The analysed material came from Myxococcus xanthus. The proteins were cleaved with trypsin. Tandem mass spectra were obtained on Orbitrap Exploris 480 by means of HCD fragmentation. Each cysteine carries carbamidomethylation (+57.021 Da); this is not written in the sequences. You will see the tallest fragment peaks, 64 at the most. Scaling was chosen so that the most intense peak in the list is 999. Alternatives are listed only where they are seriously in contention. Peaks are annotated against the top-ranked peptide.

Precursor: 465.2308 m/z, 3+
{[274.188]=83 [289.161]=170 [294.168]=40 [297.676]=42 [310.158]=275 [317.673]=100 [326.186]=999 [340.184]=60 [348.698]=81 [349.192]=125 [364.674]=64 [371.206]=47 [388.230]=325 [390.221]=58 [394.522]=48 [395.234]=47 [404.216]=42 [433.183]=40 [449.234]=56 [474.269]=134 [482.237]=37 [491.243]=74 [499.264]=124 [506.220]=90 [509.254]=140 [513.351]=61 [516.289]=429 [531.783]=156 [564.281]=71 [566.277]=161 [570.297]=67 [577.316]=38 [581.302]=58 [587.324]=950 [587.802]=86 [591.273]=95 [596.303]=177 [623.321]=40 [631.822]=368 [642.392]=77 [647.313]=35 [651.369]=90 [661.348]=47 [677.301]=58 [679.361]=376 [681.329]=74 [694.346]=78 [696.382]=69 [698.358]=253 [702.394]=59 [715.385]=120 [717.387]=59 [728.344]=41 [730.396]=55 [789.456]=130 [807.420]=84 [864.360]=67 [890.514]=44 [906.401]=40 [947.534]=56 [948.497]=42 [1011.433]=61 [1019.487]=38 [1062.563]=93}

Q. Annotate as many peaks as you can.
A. 395.234 y6^2, 474.269 y8^2, 513.351 y4, 531.783 y9^2, 596.303 y10^2, 631.822 y11^2, 642.392 y5, 789.456 y6, 890.514 y7, 947.534 y8, 1062.563 y9

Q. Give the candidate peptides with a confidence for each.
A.
1. MAEDGTFERLPK, very high, 99%